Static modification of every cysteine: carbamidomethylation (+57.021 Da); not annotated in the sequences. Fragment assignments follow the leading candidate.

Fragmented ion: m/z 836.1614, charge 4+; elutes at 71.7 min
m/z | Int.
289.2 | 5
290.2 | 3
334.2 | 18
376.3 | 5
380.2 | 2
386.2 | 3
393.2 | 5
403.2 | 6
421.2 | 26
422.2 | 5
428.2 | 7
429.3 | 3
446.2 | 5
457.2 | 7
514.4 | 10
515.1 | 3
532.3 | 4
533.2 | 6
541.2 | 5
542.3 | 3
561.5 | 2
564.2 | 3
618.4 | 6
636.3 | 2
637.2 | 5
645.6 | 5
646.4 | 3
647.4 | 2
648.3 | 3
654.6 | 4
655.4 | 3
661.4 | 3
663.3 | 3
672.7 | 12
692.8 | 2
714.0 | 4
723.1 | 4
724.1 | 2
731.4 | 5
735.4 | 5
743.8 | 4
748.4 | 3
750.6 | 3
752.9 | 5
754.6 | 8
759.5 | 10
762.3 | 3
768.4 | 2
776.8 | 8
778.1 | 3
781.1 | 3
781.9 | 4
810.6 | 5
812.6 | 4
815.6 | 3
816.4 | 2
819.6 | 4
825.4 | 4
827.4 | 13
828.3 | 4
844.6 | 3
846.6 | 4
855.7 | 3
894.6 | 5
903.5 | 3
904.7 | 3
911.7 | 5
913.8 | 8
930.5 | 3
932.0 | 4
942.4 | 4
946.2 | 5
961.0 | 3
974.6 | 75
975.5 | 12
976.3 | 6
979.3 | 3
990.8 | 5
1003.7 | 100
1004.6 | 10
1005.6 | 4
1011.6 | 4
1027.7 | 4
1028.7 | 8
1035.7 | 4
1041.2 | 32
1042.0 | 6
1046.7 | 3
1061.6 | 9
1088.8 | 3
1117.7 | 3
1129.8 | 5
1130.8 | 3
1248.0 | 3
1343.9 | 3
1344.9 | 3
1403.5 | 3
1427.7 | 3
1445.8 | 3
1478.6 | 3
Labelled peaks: y4 = 428.2; y5 = 541.2; y8 = 930.5; y9 = 1027.7; y9^2 = 514.4; y25^3 = 974.6; y27^3 = 1041.2; b3 = 334.2; b4 = 421.2; b4 13C = 422.2; y4 13C = 429.3
Peptide call: GYLSPYMVTDQDRMEAVIEDPYILIHSGK picked at isotope +1 0.65 / GYLSPYMVTDQ(deam)DRMEAVIEDPYILIHSGK 0.20 / another sequence or form 0.15
Deamidation and a 13C precursor both add about 1 Da.

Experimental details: The sample was obtained from Cutibacterium granulosum DSM 20700. For digestion, trypsin was used. How were the spectra acquired? On Orbitrap Fusion Lumos, using CID. Expect fragment mass errors of up to 0.5 m/z.